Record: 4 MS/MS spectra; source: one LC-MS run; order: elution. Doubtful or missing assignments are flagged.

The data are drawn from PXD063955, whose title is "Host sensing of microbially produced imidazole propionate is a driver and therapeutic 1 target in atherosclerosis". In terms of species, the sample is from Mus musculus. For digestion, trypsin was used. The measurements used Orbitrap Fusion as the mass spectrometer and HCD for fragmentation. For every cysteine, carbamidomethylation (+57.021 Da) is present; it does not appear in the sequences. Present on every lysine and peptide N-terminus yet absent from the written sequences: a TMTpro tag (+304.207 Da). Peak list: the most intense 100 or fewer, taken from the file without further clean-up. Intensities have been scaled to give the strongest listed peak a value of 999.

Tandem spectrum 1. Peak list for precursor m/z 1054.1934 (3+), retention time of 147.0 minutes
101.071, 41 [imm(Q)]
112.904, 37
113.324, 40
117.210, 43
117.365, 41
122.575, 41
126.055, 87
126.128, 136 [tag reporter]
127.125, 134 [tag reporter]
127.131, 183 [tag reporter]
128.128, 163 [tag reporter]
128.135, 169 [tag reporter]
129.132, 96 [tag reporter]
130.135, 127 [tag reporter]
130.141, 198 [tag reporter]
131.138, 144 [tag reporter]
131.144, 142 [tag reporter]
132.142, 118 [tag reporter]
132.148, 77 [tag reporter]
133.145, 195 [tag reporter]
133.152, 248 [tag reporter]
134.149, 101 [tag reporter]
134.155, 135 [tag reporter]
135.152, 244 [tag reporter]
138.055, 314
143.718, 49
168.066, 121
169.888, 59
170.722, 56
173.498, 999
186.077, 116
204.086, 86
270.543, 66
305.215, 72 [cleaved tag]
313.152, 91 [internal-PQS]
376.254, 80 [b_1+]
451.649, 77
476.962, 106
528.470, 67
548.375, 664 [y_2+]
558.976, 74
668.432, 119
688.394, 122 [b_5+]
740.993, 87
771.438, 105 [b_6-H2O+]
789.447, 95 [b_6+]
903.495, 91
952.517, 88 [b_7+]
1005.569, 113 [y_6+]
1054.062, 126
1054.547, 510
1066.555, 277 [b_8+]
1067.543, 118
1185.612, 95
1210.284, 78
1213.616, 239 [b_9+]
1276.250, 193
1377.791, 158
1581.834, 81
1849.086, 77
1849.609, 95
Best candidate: AGPGTTYNFPQSPSANEMTNNQPK via the M+1 peak
Assignment confidence: 70%
Competing matches: AGPGTTYNFPQSPSAN[Deamidated]EMTNNQPK (15%)
The extra dalton could be deamidation or an isotope peak.

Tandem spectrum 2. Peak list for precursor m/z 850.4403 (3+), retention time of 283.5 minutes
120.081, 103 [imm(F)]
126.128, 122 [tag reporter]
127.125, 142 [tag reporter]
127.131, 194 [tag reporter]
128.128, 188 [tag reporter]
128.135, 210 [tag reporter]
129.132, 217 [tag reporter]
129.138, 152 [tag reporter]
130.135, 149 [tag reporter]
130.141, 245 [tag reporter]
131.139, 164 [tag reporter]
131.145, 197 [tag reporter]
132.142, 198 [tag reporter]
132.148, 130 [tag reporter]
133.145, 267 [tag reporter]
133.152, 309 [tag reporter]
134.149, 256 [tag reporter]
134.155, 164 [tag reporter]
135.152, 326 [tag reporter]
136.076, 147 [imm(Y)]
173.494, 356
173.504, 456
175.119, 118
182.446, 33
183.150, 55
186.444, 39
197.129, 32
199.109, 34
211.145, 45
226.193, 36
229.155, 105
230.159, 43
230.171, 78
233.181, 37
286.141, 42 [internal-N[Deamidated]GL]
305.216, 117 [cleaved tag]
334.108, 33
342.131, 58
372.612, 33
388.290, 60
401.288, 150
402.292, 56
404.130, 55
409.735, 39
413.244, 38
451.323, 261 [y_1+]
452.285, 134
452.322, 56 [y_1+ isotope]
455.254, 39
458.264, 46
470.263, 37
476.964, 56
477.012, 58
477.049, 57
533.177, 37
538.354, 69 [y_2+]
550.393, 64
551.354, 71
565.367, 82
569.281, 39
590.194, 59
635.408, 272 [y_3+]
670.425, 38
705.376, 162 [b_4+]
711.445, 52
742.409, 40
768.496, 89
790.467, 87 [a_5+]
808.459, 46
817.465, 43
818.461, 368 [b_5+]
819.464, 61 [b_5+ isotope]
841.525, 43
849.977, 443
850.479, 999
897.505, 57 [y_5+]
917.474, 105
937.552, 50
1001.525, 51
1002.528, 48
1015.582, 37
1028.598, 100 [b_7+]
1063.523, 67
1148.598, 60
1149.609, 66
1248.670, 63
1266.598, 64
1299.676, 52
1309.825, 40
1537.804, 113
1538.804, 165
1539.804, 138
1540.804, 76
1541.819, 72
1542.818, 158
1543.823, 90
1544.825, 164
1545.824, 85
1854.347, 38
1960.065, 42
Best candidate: EVN[Deamidated]GLPIMESNYFDPSK
Assignment confidence: 85%
Competing matches: n/a
Monoisotopic mass: 2548.3016 Da
Precursor error: -1.0 ppm
Cleavages seen: 7 of 16
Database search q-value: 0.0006
Residues the ladder does not order: E1-G4, P6-I7, M8-Y12, F13-D14

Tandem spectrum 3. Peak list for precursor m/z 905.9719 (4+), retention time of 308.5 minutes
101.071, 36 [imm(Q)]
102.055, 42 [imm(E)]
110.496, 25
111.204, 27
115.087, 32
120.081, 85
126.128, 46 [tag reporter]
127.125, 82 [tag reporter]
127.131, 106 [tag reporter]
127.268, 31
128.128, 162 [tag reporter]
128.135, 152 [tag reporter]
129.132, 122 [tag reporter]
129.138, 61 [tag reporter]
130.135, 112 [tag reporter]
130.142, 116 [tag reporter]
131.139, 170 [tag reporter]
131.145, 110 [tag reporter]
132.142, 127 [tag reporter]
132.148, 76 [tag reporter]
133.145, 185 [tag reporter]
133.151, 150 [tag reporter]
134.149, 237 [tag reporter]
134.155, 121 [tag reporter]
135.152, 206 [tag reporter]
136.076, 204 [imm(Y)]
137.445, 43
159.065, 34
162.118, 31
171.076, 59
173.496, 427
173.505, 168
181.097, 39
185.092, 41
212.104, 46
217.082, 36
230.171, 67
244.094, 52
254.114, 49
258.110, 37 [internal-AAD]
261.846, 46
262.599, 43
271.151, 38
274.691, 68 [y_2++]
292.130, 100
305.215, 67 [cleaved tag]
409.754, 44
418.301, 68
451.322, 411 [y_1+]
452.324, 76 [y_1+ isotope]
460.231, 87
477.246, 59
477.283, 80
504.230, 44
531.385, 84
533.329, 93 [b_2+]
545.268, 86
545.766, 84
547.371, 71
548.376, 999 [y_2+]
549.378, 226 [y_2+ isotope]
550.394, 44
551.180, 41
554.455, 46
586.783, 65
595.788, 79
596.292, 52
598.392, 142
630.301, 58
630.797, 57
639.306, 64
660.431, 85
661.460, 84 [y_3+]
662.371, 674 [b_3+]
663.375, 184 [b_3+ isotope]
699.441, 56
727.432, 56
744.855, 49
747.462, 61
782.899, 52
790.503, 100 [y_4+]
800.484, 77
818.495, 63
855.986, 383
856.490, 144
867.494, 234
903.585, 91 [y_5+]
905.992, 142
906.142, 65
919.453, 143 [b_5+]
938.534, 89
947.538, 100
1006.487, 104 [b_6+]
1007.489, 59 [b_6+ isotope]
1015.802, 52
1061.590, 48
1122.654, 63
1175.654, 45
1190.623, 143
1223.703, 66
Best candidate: EVEPCSTTSASAADLSSLTDVYQLELPK via the M+1 peak
Assignment confidence: 90%
Competing matches: n/a
Monoisotopic mass: 3618.8472 Da
Cleavages seen: 9 of 27
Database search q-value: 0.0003
Residues the ladder does not order: E1-V2, P4-C5, T7-Q23

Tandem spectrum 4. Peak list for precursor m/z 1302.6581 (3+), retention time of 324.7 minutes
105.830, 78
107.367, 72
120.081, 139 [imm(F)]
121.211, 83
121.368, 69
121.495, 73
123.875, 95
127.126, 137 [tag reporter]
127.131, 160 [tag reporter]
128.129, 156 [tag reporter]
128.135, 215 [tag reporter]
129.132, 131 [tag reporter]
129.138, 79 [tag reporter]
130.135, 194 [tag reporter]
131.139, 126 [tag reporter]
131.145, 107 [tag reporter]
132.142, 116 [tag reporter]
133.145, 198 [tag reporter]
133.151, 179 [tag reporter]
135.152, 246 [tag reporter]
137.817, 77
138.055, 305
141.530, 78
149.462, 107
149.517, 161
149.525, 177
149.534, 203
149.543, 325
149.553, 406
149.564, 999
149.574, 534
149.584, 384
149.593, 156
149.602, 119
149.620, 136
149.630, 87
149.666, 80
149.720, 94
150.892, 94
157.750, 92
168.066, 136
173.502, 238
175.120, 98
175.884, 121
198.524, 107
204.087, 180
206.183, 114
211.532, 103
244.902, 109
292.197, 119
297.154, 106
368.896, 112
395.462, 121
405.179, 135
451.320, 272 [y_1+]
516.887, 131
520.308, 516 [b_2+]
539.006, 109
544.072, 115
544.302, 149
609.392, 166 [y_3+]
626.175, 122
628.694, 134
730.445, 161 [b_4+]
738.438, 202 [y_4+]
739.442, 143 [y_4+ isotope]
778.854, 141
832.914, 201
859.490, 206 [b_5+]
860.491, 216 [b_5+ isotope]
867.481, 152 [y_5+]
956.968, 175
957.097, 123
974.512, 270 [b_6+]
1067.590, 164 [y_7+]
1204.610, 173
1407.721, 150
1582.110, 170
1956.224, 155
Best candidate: SQPLEDLDGFQ[Deamidated]ELFQTPAGASDSVTVEESAK via the M+1 peak
Assignment confidence: 40%
Competing matches: SQPLEDLDGFQELFQTPAGASDSVTVEESAK via the M+2 peak (35%); SQPLEDLDGFQELFQ[Deamidated]TPAGASDSVTVEESAK via the M+1 peak (10%)
The extra dalton could be deamidation or an isotope peak.